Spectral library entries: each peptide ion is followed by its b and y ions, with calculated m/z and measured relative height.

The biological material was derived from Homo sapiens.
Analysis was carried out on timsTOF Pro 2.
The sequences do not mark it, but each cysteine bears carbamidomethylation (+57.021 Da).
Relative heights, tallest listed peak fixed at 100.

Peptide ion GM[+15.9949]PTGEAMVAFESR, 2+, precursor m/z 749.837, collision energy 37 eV
460.186; 53 [b(5)]
589.229; 99 [b(6)]
660.266; 58 [b(7)]
708.367; 54 [y(6)]
839.408; 100 [y(7)]
910.445; 65 [y(8)]

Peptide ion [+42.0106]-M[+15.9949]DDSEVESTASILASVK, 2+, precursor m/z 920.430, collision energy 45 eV
333.213; 76 [y(3)]
404.250; 47 [y(4)]
420.107; 38 [b(3)]
507.139; 54 [b(4)]
517.334; 56 [y(5)]
636.182; 74 [b(5)]
717.451; 43 [y(7)]
735.250; 44 [b(6)]
788.488; 29 [y(8)]
864.293; 57 [b(7)]
889.535; 65 [y(9)]
976.567; 54 [y(10)]
1105.610; 26 [y(11)]
1204.678; 100 [y(12)]

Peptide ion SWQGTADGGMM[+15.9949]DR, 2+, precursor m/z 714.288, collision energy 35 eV
402.177; 100 [b(3)]
625.243; 97 [y(5)]
797.292; 48 [y(7)]
868.329; 83 [y(8)]
1026.398; 58 [y(10)]
1154.457; 57 [y(11)]

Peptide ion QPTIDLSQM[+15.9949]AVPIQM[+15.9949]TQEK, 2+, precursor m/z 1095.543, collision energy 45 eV
440.250; 74 [b(4)]
505.262; 45 [y(4)]
668.361; 52 [b(6)]
780.356; 57 [y(6)]
990.492; 100 [y(8)]
1200.593; 71 [b(11)]

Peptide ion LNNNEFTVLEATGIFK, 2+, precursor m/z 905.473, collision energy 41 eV
294.181; 100 [y(2)]
342.177; 47 [b(3)]
407.265; 50 [y(3)]
456.220; 60 [b(4)]
464.287; 39 [y(4)]
565.334; 35 [y(5)]
585.263; 63 [b(5)]
636.372; 33 [y(6)]
732.331; 19 [b(6)]
765.414; 72 [y(7)]
878.498; 61 [y(8)]
977.567; 58 [y(9)]
1078.614; 41 [y(10)]
1225.683; 30 [y(11)]
1354.725; 25 [y(12)]

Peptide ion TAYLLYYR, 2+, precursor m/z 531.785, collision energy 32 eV
336.155; 20 [b(3)]
338.182; 23 [y(2)]
449.239; 17 [b(4)]
501.246; 43 [y(3)]
562.324; 13 [b(5)]
614.330; 100 [y(4)]
725.387; 13 [b(6)]
727.414; 43 [y(5)]
890.477; 68 [y(6)]
961.514; 17 [y(7)]

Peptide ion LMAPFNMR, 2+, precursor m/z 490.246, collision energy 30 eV
245.132; 35 [b(2)]
316.169; 23 [b(3)]
420.202; 16 [y(3)]
567.271; 19 [y(4)]
664.324; 100 [y(5)]
735.361; 56 [y(6)]
866.401; 51 [y(7)]

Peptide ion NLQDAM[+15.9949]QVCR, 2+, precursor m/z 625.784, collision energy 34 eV
335.150; 90 [y(2)]
356.193; 61 [b(3)]
434.218; 77 [y(3)]
471.220; 100 [b(4)]
562.277; 77 [y(4)]
709.312; 69 [y(5)]
780.349; 60 [y(6)]
895.376; 78 [y(7)]
1023.435; 82 [y(8)]
1136.519; 61 [y(9)]

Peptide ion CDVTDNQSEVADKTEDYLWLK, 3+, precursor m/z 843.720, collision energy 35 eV
276.065; 94 [b(2)]
375.133; 100 [b(3)]
446.276; 52 [y(3)]
476.181; 89 [b(4)]
534.274; 59 [y(8)++]
559.360; 36 [y(4)]
591.208; 30 [b(5)]
598.322; 71 [y(9)++]
655.835; 19 [y(10)++]
691.354; 61 [y(11)++]
722.424; 40 [y(5)]
740.888; 41 [y(12)++]
782.333; 82 [b(14)++]
805.409; 47 [y(13)++]
833.309; 57 [b(7)]
837.451; 31 [y(6)]
848.925; 58 [y(14)++]
904.368; 56 [b(16)++]
912.954; 78 [y(15)++]
920.341; 40 [b(8)]
966.493; 66 [y(7)]
969.976; 66 [y(16)++]
985.900; 47 [b(17)++]
1027.489; 64 [y(17)++]
1067.541; 58 [y(8)]
1078.013; 48 [y(18)++]
1127.547; 91 [y(19)++]
1148.452; 36 [b(10)]
1192.023; 59 [b(20)++]
1381.700; 18 [y(11)]

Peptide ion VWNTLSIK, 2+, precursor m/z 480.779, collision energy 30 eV
260.197; 22 [y(2)]
286.155; 26 [b(2)]
460.313; 24 [y(4)]
561.361; 15 [y(5)]
675.404; 100 [y(6)]
861.483; 39 [y(7)]